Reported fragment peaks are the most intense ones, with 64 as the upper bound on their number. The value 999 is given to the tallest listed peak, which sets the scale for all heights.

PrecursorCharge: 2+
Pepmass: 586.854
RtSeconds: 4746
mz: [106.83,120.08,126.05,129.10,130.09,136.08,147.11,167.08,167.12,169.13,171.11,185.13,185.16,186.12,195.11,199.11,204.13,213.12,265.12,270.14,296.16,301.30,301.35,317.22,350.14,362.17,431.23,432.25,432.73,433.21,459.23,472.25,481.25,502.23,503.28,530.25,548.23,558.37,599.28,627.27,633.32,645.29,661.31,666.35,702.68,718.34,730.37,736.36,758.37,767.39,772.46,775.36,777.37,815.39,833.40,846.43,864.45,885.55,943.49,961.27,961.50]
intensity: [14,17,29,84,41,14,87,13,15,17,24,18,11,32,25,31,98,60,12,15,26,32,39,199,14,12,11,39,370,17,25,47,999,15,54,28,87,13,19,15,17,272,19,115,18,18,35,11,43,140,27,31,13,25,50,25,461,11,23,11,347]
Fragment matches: 147.11 -> y1 +K, 558.37 -> y5, 772.46 -> y7 +DV, 885.55 -> y8 +L, 129.10 -> y1-H2O, 130.09 -> y1-NH3, 270.14 -> b3-H2O
Match: SSLLDVLAARK 0.90
PTMs: none; Chemical formula: C51H93N15O16; Calculated monoisotopic mass: 1171.6925 Da; Explained intensity: 6%; Backbone bonds with an ion: 4 of 10; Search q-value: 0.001; Protein match: Broad substrate specificity ATP-binding cassette transporter ABCG2 (Abcg2, Q7TMS5); Measured neutral mass: 1171.693 Da

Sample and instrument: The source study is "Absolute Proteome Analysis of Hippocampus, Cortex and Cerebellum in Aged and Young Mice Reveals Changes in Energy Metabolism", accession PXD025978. Organism(s): Mus musculus. Protease for the digest: trypsin. Which instrument and fragmentation? Q Exactive HF and HCD.